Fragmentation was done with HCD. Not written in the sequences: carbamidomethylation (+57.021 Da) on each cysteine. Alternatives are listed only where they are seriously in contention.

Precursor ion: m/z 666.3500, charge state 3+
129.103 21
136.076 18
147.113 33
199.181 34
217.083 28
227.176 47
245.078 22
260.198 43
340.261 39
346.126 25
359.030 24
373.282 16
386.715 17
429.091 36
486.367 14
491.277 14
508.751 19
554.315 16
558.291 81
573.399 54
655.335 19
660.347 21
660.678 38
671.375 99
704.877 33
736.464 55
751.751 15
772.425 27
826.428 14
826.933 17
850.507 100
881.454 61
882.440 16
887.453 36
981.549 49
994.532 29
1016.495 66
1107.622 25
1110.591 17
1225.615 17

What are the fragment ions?
147.113 → y1 +K
260.198 → y2 +L
373.282 → y3 +I
486.367 → y4 +L
573.399 → y5 +S
736.464 → y6 +Y
850.507 → y7 +N
981.549 → y8 +M
491.277 → y8++
1110.591 → y9 +E
1225.615 → y10 +D
558.291 → b5
671.375 → b6 +I
772.425 → b7 +T
386.715 → b7++
887.453 → b8 +D
1016.495 → b9 +E
508.751 → b9++
129.103 → y1-H2O
660.347 → prec-H2O+++
660.678 → prec-NH3+++
199.181 → internal LI-CO
217.083 → internal TD
227.176 → internal LI
245.078 → internal DE
340.261 → internal LIL
346.126 → internal TDE
136.076 → imm(Y)

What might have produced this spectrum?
{"KQDSVITDEMNYSLILK": "near certain"}

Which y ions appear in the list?
y1, y2, y3, y4, y5, y6, y7, y8, y9 and y10.

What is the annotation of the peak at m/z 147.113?
At m/z 147.113 the ion is y1, which denotes the last residue (K), charge 1+.

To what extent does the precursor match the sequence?
The calculated value is m/z 666.3468, and the resulting error is +4.7 ppm.